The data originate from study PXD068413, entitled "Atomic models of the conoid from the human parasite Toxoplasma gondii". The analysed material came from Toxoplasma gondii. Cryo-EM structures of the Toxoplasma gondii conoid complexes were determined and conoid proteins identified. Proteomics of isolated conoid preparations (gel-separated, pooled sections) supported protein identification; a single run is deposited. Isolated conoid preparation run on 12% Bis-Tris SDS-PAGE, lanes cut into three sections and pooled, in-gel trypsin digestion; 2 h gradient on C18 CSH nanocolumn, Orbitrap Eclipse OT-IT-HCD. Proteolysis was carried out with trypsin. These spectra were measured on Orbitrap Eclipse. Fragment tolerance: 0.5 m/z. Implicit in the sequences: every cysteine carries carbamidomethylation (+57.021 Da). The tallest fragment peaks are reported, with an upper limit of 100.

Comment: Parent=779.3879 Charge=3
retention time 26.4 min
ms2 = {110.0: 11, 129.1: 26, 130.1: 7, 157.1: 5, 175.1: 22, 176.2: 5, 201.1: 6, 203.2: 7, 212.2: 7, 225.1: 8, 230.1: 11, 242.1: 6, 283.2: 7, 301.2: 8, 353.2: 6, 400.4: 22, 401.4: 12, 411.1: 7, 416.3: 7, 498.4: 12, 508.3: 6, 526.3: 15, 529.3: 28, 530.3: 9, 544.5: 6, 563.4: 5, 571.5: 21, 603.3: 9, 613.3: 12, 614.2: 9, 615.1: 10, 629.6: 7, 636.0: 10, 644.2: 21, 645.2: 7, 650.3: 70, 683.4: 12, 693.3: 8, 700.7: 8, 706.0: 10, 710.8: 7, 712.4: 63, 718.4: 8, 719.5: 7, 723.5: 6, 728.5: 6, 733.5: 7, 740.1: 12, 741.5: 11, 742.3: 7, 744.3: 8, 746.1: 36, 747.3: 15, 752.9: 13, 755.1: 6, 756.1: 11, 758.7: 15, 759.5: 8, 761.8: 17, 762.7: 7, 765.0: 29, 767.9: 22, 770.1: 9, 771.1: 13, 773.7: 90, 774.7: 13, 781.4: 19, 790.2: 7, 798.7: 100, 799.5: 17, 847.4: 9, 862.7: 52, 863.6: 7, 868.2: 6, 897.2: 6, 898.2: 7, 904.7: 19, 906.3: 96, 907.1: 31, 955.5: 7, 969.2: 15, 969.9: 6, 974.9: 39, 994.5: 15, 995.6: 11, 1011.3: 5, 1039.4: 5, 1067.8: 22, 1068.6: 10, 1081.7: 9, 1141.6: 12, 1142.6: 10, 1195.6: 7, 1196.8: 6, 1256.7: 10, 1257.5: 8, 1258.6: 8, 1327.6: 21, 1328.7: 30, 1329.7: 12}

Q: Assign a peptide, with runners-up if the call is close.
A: TTGEHSKPVEELVERDEPQR
Confidence: 0.99
Competing matches: none close

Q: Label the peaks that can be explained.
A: y1 175.1; y3 400.4; y4 529.3; y5 644.2; y9 1141.6; y9^2 571.5; y10^2 636.0; y11^2 700.7; y13^2 798.7; y14^2 862.7; y15^2 906.3; y16^2 974.9; y16^3 650.3; y17^3 693.3; y18^2 1067.8; y18^3 712.4; y19^3 746.1; b2 203.2; b5 526.3; b6 613.3; b11 1195.6; b15^2 847.4; b16^2 904.7; b17^2 969.2; b19^2 1081.7; y1-H2O 157.1; b3-H2O 242.1; b5-H2O 508.3; b7-H2O 723.5; parent-H2O^3 773.7; H immonium 110.0; y4 13C 530.3; y5 13C 645.2; y9 13C 1142.6; b11 13C 1196.8